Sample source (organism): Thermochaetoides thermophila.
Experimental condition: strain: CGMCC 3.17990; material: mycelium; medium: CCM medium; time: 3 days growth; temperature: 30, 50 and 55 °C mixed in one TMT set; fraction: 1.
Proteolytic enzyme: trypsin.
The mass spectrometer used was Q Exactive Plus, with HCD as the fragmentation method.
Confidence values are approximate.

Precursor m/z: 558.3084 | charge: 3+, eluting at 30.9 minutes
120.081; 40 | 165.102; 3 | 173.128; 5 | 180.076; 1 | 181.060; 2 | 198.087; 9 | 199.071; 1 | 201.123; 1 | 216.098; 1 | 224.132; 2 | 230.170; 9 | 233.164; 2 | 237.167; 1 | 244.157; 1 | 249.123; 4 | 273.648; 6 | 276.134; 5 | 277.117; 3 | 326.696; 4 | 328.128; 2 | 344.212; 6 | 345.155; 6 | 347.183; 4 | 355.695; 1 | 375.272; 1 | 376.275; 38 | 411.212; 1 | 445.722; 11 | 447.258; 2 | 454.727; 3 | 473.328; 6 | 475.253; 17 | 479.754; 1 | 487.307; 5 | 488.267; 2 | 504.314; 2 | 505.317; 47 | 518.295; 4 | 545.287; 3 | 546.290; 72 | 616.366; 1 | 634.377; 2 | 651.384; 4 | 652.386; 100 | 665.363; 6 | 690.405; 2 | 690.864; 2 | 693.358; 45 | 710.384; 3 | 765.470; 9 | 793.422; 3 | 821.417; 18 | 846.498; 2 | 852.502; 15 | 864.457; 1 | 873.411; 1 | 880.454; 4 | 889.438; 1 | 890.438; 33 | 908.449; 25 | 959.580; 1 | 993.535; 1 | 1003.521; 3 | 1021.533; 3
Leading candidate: [+229.1629]-NMAFQSIFEK[+229.1629] (99%)
Mods: a TMT 6/10/11-plex tag on the N-terminus and a TMT 6/10/11-plex tag on K10; Molecular formula: C71[13C]8H123N15[15N]2O20S; Theoretical neutral mass: 1671.9060 Da; Error: -1.6 ppm; Explained intensity: 87%; Backbone bonds with an ion: 9 of 9; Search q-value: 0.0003; Protein's organism: Chaetomium thermophilum; Residues the ladder does not order: none
Matched peaks:
120.081	Imm-F
173.128	internal SI-CO
198.087	internal QS-H2O
201.123	internal SI
216.098	internal QS
230.170	whole tag
244.157	y2-H2O^2
249.123	internal FE-CO
276.134	internal FQ
277.117	internal FE
326.696	y3^2
344.212	b1
376.275	y1
447.258	a2
475.253	b2
487.307	y2-H2O
505.317	y2
518.295	a3
546.290	b3
634.377	y3-H2O
652.386	y3
665.363	y9^2
693.358	b4
765.470	y4
793.422	a5
821.417	b5
852.502	y5
880.454	a6
890.438	b6-H2O
908.449	b6
993.535	a7
1003.521	b7-H2O
1021.533	b7